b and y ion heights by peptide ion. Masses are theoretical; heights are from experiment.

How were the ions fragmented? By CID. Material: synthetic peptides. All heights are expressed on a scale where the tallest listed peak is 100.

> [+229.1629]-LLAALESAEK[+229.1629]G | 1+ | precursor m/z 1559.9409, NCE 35
433.297 1 y2
456.338 6 b2
527.375 18 b3
562.340 8 y3
598.413 25 b4
633.377 8 y4
711.497 24 b5
720.409 28 y5
840.539 47 b6
849.452 10 y6
927.571 24 b7
962.536 15 y7
998.608 10 b8
1033.573 17 y8
1104.610 15 y9
1127.651 46 b9
1217.694 24 y10
1484.909 100 b10

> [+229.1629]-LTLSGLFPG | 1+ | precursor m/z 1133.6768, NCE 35
444.302 2 b2
557.386 4 b3
644.418 5 b4
701.440 12 b5
814.524 45 b6
961.592 100 b7
1058.645 4 b8

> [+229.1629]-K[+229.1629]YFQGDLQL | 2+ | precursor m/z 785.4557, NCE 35
513.313 6 b4++
541.824 2 b5++
587.428 4 b1
599.337 100 b6++
655.879 27 b7++
673.352 2 y6
719.908 75 b8++
750.491 4 b2
897.560 2 b3
1025.618 4 b4
1197.667 4 b6
1310.751 4 b7

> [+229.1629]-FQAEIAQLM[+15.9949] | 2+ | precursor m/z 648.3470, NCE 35
279.137 53 y2
377.239 2 b1
407.196 22 y3
478.233 38 y4
505.297 4 b2
576.334 5 b3
591.317 13 y5
705.377 22 b4
720.360 3 y6
791.397 4 y7
818.461 73 b5
889.498 57 b6
919.455 1 y8
1017.557 100 b7
1130.641 53 b8